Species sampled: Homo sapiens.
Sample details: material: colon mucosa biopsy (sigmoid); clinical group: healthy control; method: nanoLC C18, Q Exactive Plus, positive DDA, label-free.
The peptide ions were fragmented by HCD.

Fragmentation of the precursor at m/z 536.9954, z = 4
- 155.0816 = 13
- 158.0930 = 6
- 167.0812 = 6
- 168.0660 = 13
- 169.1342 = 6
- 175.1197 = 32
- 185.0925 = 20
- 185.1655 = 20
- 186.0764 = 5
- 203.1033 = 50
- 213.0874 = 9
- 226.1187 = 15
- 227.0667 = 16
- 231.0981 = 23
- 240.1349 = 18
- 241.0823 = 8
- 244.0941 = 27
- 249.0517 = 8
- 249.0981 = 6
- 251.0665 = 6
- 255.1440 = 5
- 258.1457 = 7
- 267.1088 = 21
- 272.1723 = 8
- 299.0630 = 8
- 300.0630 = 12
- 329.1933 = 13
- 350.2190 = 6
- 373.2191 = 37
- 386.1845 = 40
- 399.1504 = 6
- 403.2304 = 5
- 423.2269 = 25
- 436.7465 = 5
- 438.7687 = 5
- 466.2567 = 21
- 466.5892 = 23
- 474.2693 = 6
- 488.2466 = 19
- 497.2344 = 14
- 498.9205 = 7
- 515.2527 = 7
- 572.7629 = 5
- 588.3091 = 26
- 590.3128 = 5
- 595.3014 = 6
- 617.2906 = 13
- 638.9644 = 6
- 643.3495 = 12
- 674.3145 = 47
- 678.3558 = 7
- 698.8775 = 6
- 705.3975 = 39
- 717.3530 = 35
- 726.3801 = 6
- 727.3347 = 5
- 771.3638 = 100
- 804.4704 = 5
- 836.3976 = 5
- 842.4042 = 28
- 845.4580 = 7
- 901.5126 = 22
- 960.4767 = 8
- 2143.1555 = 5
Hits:
1. TEDQEEKEGEKAPGEDTPR | 0.99
Molecular formula: C86H137N25O39; Monoisotopic mass: 2143.9505 Da; Cleavages seen: 10 of 18; Protein's organism: Homo sapiens; Precursor neutral mass: 2143.952 Da; Order not fixed by the main ion series: T1-E2, D3-Q4, E5-K11
Annotation: 155.0816 internal PG; 158.0930 y(1)-NH3; 175.1197 y(1); 203.1033 a(2); 213.0874 b(2)-H2O; 226.1187 internal APG; 231.0981 b(2); 240.1349 internal EK-H2O; 244.0941 internal DQ; 255.1440 y(2)-NH3; 258.1457 internal EK; 272.1723 y(2); 373.2191 y(3); 386.1845 y(7)^2; 399.1504 internal PGED; 488.2466 y(4); 617.2906 y(5); 638.9644 y(17)^3; 674.3145 y(6); 727.3347 b(13)-H2O^2; 771.3638 y(7); 836.3976 y(15)^2; 842.4042 y(8)